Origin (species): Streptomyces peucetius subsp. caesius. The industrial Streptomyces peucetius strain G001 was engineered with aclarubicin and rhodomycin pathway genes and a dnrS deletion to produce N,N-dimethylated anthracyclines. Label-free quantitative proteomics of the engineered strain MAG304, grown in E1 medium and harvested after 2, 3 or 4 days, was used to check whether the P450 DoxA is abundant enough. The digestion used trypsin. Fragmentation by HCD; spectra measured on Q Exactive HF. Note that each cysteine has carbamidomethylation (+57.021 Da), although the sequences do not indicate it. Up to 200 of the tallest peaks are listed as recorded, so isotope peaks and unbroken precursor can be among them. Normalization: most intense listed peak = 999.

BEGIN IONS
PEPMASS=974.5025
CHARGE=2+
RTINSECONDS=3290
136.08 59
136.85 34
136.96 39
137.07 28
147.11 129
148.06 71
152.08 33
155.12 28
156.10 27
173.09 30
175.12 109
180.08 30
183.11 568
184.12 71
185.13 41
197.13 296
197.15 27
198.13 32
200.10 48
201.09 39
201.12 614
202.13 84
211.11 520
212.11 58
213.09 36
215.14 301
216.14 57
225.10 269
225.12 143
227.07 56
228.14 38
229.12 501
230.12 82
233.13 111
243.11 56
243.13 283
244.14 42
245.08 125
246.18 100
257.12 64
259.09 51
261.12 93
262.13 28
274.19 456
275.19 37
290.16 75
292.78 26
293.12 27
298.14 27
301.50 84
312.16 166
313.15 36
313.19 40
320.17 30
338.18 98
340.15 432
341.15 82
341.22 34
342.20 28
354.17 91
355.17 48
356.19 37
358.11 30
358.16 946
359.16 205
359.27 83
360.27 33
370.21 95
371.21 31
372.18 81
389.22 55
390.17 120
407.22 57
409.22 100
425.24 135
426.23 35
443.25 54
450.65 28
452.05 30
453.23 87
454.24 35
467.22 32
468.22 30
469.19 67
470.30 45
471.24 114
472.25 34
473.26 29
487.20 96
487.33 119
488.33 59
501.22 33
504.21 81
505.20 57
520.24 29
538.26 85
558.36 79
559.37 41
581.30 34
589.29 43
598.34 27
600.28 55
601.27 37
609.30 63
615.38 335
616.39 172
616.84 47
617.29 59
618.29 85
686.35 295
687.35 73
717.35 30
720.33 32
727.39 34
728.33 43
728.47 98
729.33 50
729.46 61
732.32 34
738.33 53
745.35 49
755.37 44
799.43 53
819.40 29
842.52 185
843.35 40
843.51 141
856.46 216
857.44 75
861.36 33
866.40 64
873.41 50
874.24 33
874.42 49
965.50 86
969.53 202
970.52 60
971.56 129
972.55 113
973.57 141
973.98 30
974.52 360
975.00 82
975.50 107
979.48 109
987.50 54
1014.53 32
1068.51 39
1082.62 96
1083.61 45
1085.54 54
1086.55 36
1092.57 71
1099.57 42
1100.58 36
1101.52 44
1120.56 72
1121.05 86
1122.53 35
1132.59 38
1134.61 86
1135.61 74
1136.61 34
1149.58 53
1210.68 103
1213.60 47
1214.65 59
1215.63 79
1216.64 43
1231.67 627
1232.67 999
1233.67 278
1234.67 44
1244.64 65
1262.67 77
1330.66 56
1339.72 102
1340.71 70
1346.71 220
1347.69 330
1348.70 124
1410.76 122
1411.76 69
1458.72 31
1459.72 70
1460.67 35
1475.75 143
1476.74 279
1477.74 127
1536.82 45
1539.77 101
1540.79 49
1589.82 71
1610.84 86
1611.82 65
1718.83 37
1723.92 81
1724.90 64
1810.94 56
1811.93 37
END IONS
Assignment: HSLAEAEQLLGLPAEDVR
Estimated probability: 0.65
Next best: HSLAEAEQLLGIPAEDVR 0.25
Leucine and isoleucine cannot be told apart here.
Interpreted peaks, assuming the first:
* 274.19 = y2
* 686.35 = y6
* 225.10 = b2
* 856.46 = y8
* 969.53 = y9
* 1410.76 = y13
* 175.12 = y1
* 979.48 = b9
* 1210.68 = y11
* 1339.72 = y12
* 409.22 = b4
* 338.18 = b3
* 1082.62 = y10
* 1610.84 = y15
* 965.50 = p-H2O++
* 538.26 = b5
* 1723.92 = y16
* 1262.67 = b12
* 687.35 = y6 isotope
* 1092.57 = b10
* 1340.71 = y12 isotope
* 1411.76 = y13 isotope
* 866.40 = b8
* 609.30 = b6
* 1810.94 = y17
* 389.22 = y3
* 1149.58 = b11
* 799.43 = y7
* 1234.67 = a12
* 589.29 = y5
* 275.19 = y2 isotope
* 1811.93 = y17 isotope
* 581.30 = a6
* 720.33 = b7-H2O
* 320.17 = b3-H2O
* 520.24 = b5-H2O
* 298.14 = int(PAE)